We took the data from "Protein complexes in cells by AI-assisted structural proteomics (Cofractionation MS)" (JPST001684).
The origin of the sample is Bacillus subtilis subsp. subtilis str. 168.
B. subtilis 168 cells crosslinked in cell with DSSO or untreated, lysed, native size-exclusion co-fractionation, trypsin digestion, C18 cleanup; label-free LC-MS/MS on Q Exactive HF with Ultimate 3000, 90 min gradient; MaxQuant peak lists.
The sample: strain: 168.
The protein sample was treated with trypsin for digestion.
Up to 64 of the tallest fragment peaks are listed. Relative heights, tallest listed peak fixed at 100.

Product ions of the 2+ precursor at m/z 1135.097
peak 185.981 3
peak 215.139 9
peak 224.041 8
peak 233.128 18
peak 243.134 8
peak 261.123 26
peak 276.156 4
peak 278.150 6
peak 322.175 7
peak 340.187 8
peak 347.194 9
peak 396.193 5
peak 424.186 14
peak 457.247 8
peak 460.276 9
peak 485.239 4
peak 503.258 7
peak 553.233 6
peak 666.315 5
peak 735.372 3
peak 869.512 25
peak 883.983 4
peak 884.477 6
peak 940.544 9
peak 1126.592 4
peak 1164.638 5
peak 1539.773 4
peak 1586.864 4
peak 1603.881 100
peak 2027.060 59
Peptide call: ELPYYPLTQSHAPAIQLAEK
Confidence: almost certain
Other contenders: none
Mods: none
Matched intensity: 88%
Cleavages seen: 10 of 19
Protein: Uncharacterized aminotransferase YhxA (yhxA, P33189)
Residues the ladder does not order: E1-L2, P6-Q9, S10-H11, P13-Q16, E19-K20
Fragment ions: 215.139 is a2, 233.128 is int(PY-CO), 243.134 is b2, 261.123 is int(PY), 276.156 is y2, 322.175 is b3-H2O, 340.187 is b3, 347.194 is y3, 424.186 is int(PYY), 460.276 is y4, 485.239 is b4-H2O, 666.315 is b5, 735.372 is int(PYYPLT), 869.512 is y8, 883.983 is y16++, 884.477 is y16++ isotope, 940.544 is y9, 1126.592 is precursor-NH3++, 1164.638 is y11, 1586.864 is y15-NH3, 1603.881 is y15, 2027.060 is y18